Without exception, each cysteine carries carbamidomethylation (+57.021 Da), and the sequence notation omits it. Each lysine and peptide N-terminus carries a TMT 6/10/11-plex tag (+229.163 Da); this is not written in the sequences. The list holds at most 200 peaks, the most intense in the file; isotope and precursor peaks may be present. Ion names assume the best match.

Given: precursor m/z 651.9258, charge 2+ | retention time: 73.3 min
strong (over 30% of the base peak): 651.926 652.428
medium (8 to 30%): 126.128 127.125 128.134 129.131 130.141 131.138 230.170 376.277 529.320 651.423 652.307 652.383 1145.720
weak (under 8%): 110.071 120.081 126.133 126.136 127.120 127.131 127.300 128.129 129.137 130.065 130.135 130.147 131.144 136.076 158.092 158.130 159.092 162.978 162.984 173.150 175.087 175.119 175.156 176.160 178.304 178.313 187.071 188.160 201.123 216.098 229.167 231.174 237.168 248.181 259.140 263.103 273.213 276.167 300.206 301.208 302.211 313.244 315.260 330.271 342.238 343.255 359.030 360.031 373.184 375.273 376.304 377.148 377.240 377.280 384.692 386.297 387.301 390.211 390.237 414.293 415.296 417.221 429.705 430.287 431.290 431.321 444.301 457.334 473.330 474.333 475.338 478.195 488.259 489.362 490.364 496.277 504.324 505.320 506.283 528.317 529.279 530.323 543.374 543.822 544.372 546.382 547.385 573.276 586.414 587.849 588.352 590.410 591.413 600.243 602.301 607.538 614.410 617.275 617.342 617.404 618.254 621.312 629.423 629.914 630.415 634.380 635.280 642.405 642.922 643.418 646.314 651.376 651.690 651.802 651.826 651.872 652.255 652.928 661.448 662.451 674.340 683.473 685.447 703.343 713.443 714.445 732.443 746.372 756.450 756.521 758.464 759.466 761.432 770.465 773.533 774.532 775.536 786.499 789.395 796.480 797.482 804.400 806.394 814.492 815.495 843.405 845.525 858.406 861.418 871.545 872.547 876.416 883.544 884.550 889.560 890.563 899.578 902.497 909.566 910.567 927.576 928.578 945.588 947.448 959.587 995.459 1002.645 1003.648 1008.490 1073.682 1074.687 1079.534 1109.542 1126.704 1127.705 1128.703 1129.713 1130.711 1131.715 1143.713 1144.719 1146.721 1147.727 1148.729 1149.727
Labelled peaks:
mz,ion
126.128,reporter
126.133,reporter
126.136,reporter
127.120,reporter
127.125,reporter
127.131,reporter
128.129,reporter
128.134,reporter
129.131,reporter
129.137,reporter
130.135,reporter
130.141,reporter
130.147,reporter
131.138,reporter
131.144,reporter
230.170,cleaved tag
231.174,cleaved tag 13C
273.213,a1
301.208,b1
302.211,b1 13C
376.277,y1
386.297,a2
387.301,a2 13C
414.293,b2
415.296,b2 13C
489.362,y2
490.364,y2 13C
529.320,b3
530.323,b3 13C
590.410,y3
591.413,y3 13C
614.410,a4
642.405,b4
642.922,prec-H2O^2
643.418,prec-NH3^2
651.926,prec^2
661.448,y4
662.451,y4 13C
685.447,a5
713.443,b5
714.445,b5 13C
756.521,y5-H2O
774.532,y5
775.536,y5 13C
786.499,a6
796.480,b6-H2O
797.482,b6-H2O 13C
814.492,b6
815.495,b6 13C
871.545,y6-H2O
889.560,y6
890.563,y6 13C
899.578,a7
909.566,b7-H2O
910.567,b7-H2O 13C
927.576,b7
928.578,b7 13C
1002.645,y7
1003.648,y7 13C
Proposed sequence: AIDLATIK
Probability: 99%
PTMs: only the fixed ones
Molecular formula: C54[13C]8H109N11[15N]2O16
Monoisotopic mass: 1301.8324 Da
Explained intensity: 59%
Residues the ladder does not order: none

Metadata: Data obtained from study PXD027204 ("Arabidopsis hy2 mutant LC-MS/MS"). The sample was sourced from Arabidopsis thaliana. Recorded for this sample: strain: Col-4; material: seedlings; genotype: wild type; medium: half-strength Murashige and Skoog, 1% sucrose, agar; fraction: 5. Digest: trypsin. Run on Orbitrap Fusion Lumos, fragmented with HCD.